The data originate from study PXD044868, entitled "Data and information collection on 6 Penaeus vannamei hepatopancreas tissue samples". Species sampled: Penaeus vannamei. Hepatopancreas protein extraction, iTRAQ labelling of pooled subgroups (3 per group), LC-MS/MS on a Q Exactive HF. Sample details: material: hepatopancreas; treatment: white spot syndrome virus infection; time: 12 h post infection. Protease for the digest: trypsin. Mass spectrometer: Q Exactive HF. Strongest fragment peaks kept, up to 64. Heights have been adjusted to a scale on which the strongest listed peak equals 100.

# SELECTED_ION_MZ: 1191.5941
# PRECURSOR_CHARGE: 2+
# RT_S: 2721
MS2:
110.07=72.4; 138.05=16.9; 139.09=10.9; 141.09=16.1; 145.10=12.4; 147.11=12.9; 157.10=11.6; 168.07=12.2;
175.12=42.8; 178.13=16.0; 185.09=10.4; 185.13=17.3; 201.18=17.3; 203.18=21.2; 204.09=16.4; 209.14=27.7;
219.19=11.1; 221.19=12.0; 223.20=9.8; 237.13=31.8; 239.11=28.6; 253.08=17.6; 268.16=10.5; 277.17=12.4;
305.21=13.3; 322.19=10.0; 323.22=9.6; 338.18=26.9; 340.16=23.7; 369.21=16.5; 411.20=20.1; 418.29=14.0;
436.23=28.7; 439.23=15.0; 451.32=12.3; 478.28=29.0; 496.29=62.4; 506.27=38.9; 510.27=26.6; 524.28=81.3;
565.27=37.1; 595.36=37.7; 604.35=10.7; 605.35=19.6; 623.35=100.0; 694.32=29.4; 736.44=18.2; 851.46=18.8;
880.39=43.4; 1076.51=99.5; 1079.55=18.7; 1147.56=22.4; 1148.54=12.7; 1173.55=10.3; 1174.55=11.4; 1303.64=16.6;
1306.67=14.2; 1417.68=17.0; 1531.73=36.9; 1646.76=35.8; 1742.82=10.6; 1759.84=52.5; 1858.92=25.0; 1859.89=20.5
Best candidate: IATTHVIDNNLNPVWEENFR
Probability: 0.99
PTMs: none; Calculated monoisotopic mass: 2381.1764 Da; Cleavages seen: 14 of 19; Protein: phospholipase D (C7M84_008512, A0A3R7PIK3); Protein positions: 231-250; Measured neutral mass: 2381.174 Da; Residues the ladder does not order: I1-A2, T3-H5, L11-N12, P13-V14
Fragment matches: 623.35 is b6 | 1076.51 is y8 | 524.28 is b5 | 110.07 is Imm-H | 496.29 is a5 | 1759.84 is y14 | 880.39 is y6 | 175.12 is y1 | 506.27 is b5-H2O | 595.36 is a6 | 565.27 is y4 | 1531.73 is y12 | 1646.76 is y13 | 237.13 is int. HV | 694.32 is y5 | 436.23 is y3 | 239.11 is int. TH | 209.14 is int. HV-CO | 338.18 is int. THV | 1858.92 is y15 | 340.16 is int. TTH | 411.20 is int. ATTH | 605.35 is b6-H2O | 851.46 is b8 | 1079.55 is b10 | 736.44 is b7 | 185.13 is b2 | 1417.68 is y11 | 1303.64 is y10 | 369.21 is b4-H2O | 1306.67 is b12 | 1742.82 is y14-NH3 | 268.16 is b3-H2O | 322.19 is y2